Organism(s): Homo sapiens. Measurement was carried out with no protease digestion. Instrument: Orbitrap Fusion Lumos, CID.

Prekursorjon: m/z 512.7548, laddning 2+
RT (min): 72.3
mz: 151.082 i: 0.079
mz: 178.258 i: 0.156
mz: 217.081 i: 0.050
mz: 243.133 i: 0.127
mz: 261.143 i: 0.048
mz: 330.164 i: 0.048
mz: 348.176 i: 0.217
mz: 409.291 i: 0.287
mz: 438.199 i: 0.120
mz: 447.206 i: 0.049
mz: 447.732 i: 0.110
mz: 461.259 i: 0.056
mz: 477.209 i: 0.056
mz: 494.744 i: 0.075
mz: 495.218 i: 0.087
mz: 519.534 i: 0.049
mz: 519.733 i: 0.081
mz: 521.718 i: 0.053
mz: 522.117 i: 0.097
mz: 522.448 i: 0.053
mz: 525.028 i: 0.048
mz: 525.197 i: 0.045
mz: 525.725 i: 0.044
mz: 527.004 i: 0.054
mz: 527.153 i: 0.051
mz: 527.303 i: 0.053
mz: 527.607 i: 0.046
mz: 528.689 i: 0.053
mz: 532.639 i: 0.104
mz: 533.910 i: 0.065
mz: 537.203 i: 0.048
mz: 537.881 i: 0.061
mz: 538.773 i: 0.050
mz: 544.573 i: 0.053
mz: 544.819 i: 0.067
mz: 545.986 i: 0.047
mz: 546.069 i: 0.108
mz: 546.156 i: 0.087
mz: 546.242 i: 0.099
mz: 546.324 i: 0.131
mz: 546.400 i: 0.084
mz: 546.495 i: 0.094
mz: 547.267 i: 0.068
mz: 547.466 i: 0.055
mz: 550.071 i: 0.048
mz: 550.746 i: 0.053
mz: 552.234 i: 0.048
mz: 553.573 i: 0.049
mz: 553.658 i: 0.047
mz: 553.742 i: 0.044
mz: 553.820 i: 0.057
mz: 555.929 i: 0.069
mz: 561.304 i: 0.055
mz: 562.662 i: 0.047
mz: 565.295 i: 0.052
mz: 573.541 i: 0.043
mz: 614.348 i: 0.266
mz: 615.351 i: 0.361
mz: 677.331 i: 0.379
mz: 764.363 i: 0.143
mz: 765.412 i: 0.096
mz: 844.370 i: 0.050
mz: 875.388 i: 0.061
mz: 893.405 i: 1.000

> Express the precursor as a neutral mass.
By the relation M = (m/z − 1.00728) × 2, M is 1023.495 Da.

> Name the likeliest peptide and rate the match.
MPFTTVSEL
Estimated confidence: very strong, 99%
Next best: none found

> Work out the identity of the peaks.
b8 893.405 | b6 677.331 | y3 348.176 | b7 764.363 | y2-18 243.133 | b8-18 875.388 | y2 261.143 | y3-18 330.164

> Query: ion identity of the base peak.
m/z 893.405 is due to b8, that is, the first 8 residues (MPFTTVSE), charge 1+.

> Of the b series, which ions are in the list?
b6, b7 and b8.